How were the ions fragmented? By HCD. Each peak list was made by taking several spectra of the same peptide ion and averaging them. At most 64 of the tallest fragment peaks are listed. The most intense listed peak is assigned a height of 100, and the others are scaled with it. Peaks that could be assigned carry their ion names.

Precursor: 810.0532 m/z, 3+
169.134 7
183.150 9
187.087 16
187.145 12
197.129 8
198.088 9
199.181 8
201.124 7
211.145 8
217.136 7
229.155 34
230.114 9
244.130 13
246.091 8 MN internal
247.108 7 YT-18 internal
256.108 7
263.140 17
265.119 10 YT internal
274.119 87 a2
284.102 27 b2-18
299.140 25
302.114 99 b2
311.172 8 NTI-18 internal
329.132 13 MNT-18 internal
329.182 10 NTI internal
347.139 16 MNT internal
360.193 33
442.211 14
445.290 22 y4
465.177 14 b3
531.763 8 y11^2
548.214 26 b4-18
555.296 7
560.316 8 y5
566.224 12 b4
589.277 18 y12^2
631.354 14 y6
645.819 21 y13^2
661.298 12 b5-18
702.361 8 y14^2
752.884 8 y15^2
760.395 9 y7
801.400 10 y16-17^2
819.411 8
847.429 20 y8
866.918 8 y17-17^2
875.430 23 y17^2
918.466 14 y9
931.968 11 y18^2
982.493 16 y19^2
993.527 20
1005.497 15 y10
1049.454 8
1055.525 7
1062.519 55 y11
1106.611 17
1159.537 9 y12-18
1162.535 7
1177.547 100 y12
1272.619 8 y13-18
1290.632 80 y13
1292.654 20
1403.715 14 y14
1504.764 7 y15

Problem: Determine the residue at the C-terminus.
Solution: Lysine, symbol K.

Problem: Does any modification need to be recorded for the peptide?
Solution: Yes; deamidation on N11.

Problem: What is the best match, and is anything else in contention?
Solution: DWYTLMNTIIN(deam)GSASEADAARK
Confidence: 0.99

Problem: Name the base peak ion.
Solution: m/z 1177.547 is assigned as y12, that is, the last 12 residues (NGSASEADAARK), charge 1+.